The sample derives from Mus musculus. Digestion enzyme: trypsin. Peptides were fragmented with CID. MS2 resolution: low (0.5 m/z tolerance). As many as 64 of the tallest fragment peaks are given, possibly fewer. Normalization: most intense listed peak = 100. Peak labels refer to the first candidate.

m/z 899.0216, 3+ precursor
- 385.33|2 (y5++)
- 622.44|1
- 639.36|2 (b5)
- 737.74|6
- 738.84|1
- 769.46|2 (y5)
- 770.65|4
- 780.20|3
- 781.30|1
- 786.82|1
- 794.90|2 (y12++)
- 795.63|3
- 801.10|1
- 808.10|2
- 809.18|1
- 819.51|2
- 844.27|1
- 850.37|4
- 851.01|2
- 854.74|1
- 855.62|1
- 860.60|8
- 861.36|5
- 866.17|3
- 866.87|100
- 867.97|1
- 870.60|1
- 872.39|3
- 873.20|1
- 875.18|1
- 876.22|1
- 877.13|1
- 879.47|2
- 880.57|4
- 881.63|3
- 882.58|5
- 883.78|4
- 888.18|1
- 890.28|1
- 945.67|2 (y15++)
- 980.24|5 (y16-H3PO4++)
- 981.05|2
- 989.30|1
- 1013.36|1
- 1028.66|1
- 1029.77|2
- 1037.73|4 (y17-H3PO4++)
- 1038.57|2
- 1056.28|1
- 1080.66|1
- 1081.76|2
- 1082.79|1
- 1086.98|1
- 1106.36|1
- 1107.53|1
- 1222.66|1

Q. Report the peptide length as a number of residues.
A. It contains 21 residues.

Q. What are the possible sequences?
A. [-17.0265]-QKFHDS[+79.9663]EGDDTEETEDYRQFR - 0.99